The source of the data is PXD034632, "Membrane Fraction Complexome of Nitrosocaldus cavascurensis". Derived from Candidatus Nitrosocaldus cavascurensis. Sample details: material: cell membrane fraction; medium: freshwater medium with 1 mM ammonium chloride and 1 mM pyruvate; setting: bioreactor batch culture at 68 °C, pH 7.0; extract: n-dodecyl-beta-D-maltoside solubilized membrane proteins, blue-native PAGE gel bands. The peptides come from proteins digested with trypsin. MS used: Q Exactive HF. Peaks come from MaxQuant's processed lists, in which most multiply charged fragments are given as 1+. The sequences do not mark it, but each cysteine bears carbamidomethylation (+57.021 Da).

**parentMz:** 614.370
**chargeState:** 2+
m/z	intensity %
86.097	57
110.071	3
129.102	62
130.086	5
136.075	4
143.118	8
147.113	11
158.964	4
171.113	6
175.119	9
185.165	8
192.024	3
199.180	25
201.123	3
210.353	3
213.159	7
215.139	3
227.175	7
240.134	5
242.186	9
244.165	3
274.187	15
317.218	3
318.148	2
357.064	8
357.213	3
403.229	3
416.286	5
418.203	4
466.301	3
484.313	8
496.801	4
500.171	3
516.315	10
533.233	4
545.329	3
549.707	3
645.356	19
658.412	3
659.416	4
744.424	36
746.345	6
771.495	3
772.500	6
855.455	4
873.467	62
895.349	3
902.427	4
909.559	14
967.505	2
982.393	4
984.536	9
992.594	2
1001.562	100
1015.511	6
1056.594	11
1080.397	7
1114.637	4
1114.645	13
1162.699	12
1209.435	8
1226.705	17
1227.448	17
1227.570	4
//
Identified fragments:
86.10  immonium L/I
175.12  y(1)
199.18  a(2)
227.18  b(2)
242.19  int(LK)
274.19  y(2)
357.21  int(KEV)
403.23  y(3)
466.30  b(4)-H2O
484.31  b(4)
516.32  y(4)
645.36  y(5)
744.42  y(6)
855.46  y(7)-H2O
873.47  y(7)
984.54  y(8)-NH3
1001.56  y(8)
1114.65  y(9)
Likeliest peptide: ILKEVELEVR - 0.99
Modified residues: none | Formula: C55H98N14O17 | Calculated mass: 1226.7234 Da | Matched intensity: 56% | Backbone bonds with an ion: 9 of 9 | From protein: Putative radical SAM domain protein (NCAV_1276, A0A2K5AS20) | Residues whose order the peaks leave open: none